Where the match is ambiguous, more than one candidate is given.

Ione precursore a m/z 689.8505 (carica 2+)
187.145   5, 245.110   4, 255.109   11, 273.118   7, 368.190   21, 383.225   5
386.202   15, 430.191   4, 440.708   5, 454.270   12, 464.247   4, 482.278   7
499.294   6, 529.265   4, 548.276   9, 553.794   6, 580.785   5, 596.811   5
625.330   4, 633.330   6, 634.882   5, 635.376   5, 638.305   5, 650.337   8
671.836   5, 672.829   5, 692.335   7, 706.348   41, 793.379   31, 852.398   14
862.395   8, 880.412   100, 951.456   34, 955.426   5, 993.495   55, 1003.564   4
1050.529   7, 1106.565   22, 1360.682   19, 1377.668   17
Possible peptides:
- NGTLISSGTGQTSR (90%)
Modifications: none
Molecular formula: C54H95N19O23
Share of listed intensity explained: 62%
Cleavages seen: 6 of 13
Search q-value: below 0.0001
Source protein: Bifunctional purine biosynthesis protein PurH (purH, A0A1M5GMY3)
Protein positions: 425-438
Order not fixed by the main ion series: N1-T3, G8-T9, G10-R14
Interpreted peaks:
187.145   5 "unknown", 245.110   4 "unknown", 255.109   11 "b3-H2O", 273.118   7 "b3", 368.190   21 "b4-H2O", 383.225   5 "unknown"
386.202   15 "b4", 430.191   4 "unknown", 440.708   5 "y9^2", 454.270   12 "unknown", 464.247   4 "unknown", 482.278   7 "unknown"
499.294   6 "b5", 529.265   4 "unknown", 548.276   9 "y5", 553.794   6 "y11^2", 580.785   5 "unknown", 596.811   5 "unknown"
625.330   4 "unknown", 633.330   6 "unknown", 634.882   5 "unknown", 635.376   5 "unknown", 638.305   5 "unknown", 650.337   8 "unknown"
671.836   5 "unknown", 672.829   5 "unknown", 692.335   7 "unknown", 706.348   41 "y7", 793.379   31 "y8", 852.398   14 "unknown"
862.395   8 "y9-H2O", 880.412   100 "y9", 951.456   34 "unknown", 955.426   5 "unknown", 993.495   55 "y10", 1003.564   4 "unknown"
1050.529   7 "unknown", 1106.565   22 "y11", 1360.682   19 "unknown", 1377.668   17 "unknown"
Probable co-eluting peptide: DSQVVSSDVTSEK [z=2] - 430.191 = b4, 529.265 = b5, 852.398 = y8, 951.456 = y9, 1050.529 = y10

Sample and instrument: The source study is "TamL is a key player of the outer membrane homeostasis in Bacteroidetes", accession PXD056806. The sample material stems from Flavobacterium johnsoniae. Sample details: medium: CYE medium. For digestion, trypsin was used. These spectra were measured on timsTOF Pro.